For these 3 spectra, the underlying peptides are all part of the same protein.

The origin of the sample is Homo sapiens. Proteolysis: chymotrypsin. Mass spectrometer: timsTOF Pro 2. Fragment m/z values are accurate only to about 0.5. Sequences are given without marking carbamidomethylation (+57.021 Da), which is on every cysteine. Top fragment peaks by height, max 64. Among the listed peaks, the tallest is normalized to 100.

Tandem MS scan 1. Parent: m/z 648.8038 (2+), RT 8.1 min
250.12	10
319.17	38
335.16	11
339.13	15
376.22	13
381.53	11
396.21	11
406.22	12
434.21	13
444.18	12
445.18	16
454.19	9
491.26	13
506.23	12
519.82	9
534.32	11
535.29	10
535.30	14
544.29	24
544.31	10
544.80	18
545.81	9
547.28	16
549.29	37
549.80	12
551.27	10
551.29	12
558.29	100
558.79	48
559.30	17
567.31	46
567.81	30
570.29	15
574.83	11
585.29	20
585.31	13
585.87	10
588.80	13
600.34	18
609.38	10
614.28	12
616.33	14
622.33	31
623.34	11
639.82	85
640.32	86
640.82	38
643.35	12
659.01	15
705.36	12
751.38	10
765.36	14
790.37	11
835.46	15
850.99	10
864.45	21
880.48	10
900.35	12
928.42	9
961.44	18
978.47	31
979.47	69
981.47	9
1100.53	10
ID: ERHQAQIDHY, probability 99%
Identified fragments:
ion	m/z
y2	319.17
y3	434.21
y4	547.28
y8(2+)	506.23
b4	551.29
b5	622.33
b8	978.47
b9(2+)	558.29
b3-NH3	406.22
b4-NH3	534.32
b8-NH3	961.44
parent-H2O(2+)	639.82
b5 13C	623.34

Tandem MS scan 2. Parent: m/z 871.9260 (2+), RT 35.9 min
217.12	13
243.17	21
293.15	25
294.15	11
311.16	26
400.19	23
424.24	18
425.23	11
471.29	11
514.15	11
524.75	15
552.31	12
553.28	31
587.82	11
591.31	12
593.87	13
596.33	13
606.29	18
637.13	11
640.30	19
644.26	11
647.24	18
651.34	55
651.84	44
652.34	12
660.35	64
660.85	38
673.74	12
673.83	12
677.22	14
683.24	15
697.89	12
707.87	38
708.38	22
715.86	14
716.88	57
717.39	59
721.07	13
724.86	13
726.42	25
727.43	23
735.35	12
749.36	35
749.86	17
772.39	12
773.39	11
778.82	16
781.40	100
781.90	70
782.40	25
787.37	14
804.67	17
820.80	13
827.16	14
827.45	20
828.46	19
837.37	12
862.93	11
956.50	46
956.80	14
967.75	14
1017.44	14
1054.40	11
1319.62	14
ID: LIDRDLTEFSELEY, probability 99%
Identified fragments:
ion	m/z
y2	311.16
y3	424.24
y4	553.28
y5	640.30
y6	787.37
y8	1017.44
b6	726.42
b7	827.45
b8	956.50
b9(2+)	552.31
b11	1319.62
b11(2+)	660.35
b12(2+)	716.88
b13(2+)	781.40
y2-H2O	293.15
b5-NH3	596.33
b6-H2O	708.38
parent-H2O(2+)	862.93

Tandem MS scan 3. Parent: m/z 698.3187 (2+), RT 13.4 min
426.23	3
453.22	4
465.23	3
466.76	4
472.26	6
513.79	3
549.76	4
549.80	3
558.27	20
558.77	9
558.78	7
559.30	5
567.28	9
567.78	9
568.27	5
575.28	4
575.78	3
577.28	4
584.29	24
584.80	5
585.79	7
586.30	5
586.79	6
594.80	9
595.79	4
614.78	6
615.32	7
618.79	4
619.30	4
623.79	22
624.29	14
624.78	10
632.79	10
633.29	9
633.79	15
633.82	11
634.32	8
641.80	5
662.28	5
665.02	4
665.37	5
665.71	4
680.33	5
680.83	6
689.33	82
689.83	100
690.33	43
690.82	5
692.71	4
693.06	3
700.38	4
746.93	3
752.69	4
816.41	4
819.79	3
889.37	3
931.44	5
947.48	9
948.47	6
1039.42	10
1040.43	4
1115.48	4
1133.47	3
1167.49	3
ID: EVKDSKEDSDML, probability 99%
Identified fragments:
ion	m/z
y4	465.23
y9	1039.42
y10	1167.49
y10(2+)	584.29
y11(2+)	633.79
b4	472.26
b7	816.41
b8	931.44
b10	1133.47
b10(2+)	567.28
b11(2+)	632.79
b10-H2O	1115.48
parent-H2O(2+)	689.33
y9 13C	1040.43

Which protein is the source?
Reticulon-4 (RTN4, Q9NQC3).

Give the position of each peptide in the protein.
LIDRDLTEFSELEY (284-297), EVKDSKEDSDML (395-406), ERHQAQIDHY (1156-1165).

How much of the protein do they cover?
36/1192 residues (3%).